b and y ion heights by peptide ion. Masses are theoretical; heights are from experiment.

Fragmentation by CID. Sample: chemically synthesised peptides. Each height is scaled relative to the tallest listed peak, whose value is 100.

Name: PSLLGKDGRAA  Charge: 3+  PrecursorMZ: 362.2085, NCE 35
185.092	7	b(2)
245.124	4	y(5)^2
298.176	10	b(3)
309.172	4	y(6)^2
337.683	11	y(7)^2
356.205	23	b(7)^2
374.215	17	y(4)
384.716	2	b(8)^2
394.225	16	y(8)^2
411.260	5	b(4)
450.767	42	y(9)^2
468.282	3	b(5)
489.242	42	y(5)
494.283	100	y(10)^2
596.377	3	b(6)
674.358	5	y(7)

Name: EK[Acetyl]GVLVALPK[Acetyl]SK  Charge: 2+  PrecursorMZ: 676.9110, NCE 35
234.145	2	y(2)
300.155	5	b(2)
357.177	3	b(3)
404.250	1	y(3)
456.245	12	b(4)
501.303	100	y(4)
569.329	11	b(5)
612.390	2	y(11)^2
614.387	42	y(5)
668.398	17	b(6)
685.424	78	y(6)
739.435	10	b(7)
784.493	61	y(7)
852.519	26	b(8)
897.577	89	y(8)
996.645	4	y(9)
1053.667	22	y(10)
1119.677	1	b(10)
1206.709	2	b(11)

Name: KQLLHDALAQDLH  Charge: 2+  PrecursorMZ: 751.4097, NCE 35
257.161	3	b(2)
269.161	25	y(2)
370.245	6	b(3)
384.188	12	y(3)
441.719	1	y(8)^2
483.329	17	b(4)
495.790	10	b(9)^2
510.249	5	y(9)^2
512.246	9	y(4)
559.819	4	b(10)^2
566.791	3	y(10)^2
583.283	35	y(5)
617.333	31	b(11)^2
620.388	29	b(5)
623.333	8	y(11)^2
673.875	36	b(12)^2
687.362	40	y(12)^2
696.367	13	y(6)
735.415	46	b(6)
767.405	41	y(7)
806.452	12	b(7)
882.432	36	y(8)
919.536	36	b(8)
990.573	25	b(9)
1019.490	64	y(9)
1118.632	23	b(10)
1132.575	25	y(10)
1233.659	71	b(11)
1245.659	22	y(11)
1346.743	100	b(12)

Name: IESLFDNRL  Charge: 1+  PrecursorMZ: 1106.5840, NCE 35
330.166	2	b(3)
402.246	73	y(3)
517.273	5	y(4)
664.341	2	y(5)
705.345	1	b(6)
777.425	4	y(6)
864.457	100	y(7)
975.489	30	b(8)
993.500	99	y(8)

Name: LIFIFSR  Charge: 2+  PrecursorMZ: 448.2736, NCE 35
175.119	1	y(1)
227.175	27	b(2)
261.655	1	y(4)^2
262.151	5	y(2)
335.190	9	y(5)^2
374.244	9	b(3)
391.732	3	y(6)^2
409.219	13	y(3)
487.328	6	b(4)
522.303	11	y(4)
634.396	3	b(5)
669.372	100	y(5)
782.456	2	y(6)

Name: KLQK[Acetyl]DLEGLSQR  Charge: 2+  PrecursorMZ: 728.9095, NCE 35
242.186	7	b(2)
303.178	6	y(2)
370.245	5	b(3)
390.210	39	y(3)
503.294	10	y(4)
540.350	11	b(4)
544.291	3	y(9)^2
560.315	100	y(5)
608.320	11	y(10)^2
641.854	1	b(11)^2
655.377	53	b(5)
664.862	22	y(11)^2
689.358	45	y(6)
768.461	12	b(6)
802.442	88	y(7)
897.504	41	b(7)
917.469	81	y(8)
954.525	6	b(8)
1067.609	32	b(9)
1087.574	74	y(9)
1154.642	6	b(10)
1215.633	39	y(10)
1282.700	9	b(11)
1328.717	51	y(11)

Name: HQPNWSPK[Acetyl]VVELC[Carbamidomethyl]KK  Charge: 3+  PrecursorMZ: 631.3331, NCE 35
266.125	9	b(2)
375.670	1	b(6)^2
388.720	2	y(6)^2
435.238	1	y(3)
477.220	1	b(4)
509.249	2	b(8)^2
523.307	1	y(8)^2
548.323	2	y(4)
558.783	2	b(9)^2
571.834	16	y(9)^2
608.317	1	b(10)^2
615.350	7	y(10)^2
663.300	2	b(5)
672.838	1	b(11)^2
677.365	3	y(5)
708.389	2	y(11)^2
750.332	6	b(6)
765.411	1	y(12)^2
776.433	7	y(6)
813.937	100	y(13)^2
873.443	1	b(14)^2
875.502	5	y(7)
877.967	4	y(14)^2
1017.490	2	b(8)
1116.558	1	b(9)
1142.660	6	y(9)

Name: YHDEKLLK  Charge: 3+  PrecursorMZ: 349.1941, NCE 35
147.113	6	y(1)
187.144	2	y(3)^2
251.192	5	y(4)^2
260.197	8	y(2)
301.130	17	b(2)
315.713	100	y(5)^2
337.151	9	b(5)^2
373.281	18	y(3)
393.693	3	b(6)^2
416.156	86	b(3)
441.756	21	y(7)^2
450.235	6	b(7)^2
545.199	3	b(4)

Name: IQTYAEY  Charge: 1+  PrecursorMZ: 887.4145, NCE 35
311.124	2	y(2)
343.198	6	b(3)
382.161	5	y(3)
506.261	10	b(4)
545.224	12	y(4)
577.298	32	b(5)
646.272	38	y(5)
706.341	100	b(6)
774.330	15	y(6)

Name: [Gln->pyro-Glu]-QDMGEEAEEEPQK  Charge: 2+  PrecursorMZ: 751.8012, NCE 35
227.066	5	b(2)
275.171	5	y(2)
358.107	8	b(3)
372.224	100	y(3)
415.128	11	b(4)
480.219	33	y(8)^2
501.267	90	y(4)
544.171	76	b(5)
544.741	19	y(9)^2
573.251	15	y(10)^2
630.309	80	y(5)
638.772	36	y(11)^2
673.213	85	b(6)
696.285	4	y(12)^2
744.250	3	b(7)
759.352	51	y(6)
830.389	82	y(7)
873.293	73	b(8)
959.432	70	y(8)
1002.336	82	b(9)
1088.474	5	y(9)
1131.378	80	b(10)
1145.496	6	y(10)
1228.431	1	b(11)
1356.490	12	b(12)